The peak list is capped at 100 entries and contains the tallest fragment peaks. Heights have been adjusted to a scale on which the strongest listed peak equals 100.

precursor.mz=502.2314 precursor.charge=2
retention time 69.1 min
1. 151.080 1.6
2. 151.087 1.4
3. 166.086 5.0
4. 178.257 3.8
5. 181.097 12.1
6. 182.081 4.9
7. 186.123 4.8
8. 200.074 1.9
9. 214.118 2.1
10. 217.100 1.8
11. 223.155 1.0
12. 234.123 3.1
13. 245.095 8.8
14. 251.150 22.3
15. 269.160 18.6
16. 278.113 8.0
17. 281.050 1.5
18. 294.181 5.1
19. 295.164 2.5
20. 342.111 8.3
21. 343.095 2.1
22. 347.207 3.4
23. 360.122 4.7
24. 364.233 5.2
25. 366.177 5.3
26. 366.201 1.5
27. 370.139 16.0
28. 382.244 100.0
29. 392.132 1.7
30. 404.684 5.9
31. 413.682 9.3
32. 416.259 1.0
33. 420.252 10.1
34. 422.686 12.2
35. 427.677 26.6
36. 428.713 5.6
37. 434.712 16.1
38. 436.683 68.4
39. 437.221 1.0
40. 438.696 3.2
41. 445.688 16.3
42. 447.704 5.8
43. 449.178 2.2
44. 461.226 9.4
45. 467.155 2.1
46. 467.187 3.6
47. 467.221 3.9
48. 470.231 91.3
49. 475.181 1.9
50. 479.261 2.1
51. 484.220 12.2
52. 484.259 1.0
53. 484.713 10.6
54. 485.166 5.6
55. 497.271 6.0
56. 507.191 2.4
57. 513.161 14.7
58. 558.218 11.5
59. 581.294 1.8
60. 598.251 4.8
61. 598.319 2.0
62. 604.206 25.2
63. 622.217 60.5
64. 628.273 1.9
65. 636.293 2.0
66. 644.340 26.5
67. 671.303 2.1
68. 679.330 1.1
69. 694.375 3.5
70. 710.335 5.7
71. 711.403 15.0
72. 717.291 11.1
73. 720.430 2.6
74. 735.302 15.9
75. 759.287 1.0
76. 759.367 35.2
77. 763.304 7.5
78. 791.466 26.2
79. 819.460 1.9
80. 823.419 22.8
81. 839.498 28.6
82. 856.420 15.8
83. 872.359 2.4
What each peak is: y2 = 269.160, y3 = 382.244, y4 = 497.271, y5 = 644.340, y6 = 759.367, y7 = 856.420, y7^2 = 428.713, b2 = 245.095, b3 = 360.122, b4 = 507.191, b5 = 622.217, b6 = 735.302, b7 = 872.359, b7^2 = 436.683, y2-18 = 251.150, y3-18 = 364.233, y4-18 = 479.261, b2-64 = 181.097, b3-18 = 342.111, b5-64 = 558.218, b5-18 = 604.206, b6-64 = 671.303, b6-18 = 717.291, b7-18^2 = 427.677, a2 = 217.100, parent-64^2 = 470.231, int(DLH) = 366.177, int(PDFD) = 475.181
Potential peptides:
1. M(ox)PDFDLHL (prob. 0.99)
Modifications: oxidation on M1
Formula: C45H66N10O14S
Mass error: +0.2 ppm
Matched intensity: 63%
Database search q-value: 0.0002
Protein: Neuroblast differentiation-associated protein AHNAK (AHNAK, Q09666)
Probably co-isolated: NVADVVIKF (2+), giving y1 = 166.086, b2 = 214.118, y2 = 294.181, b6 = 598.319, b7 = 711.403, y6 = 720.430, y7 = 791.466, b8 = 839.498

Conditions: This sample is of Homo sapiens origin. Recorded for this sample: material: brain tumor tissue; clinical group: medulloblastoma; extract: HLA class I immunoprecipitation (W6/32). Protease: none. MS2 spectra: CID, acquired on Orbitrap Fusion Lumos.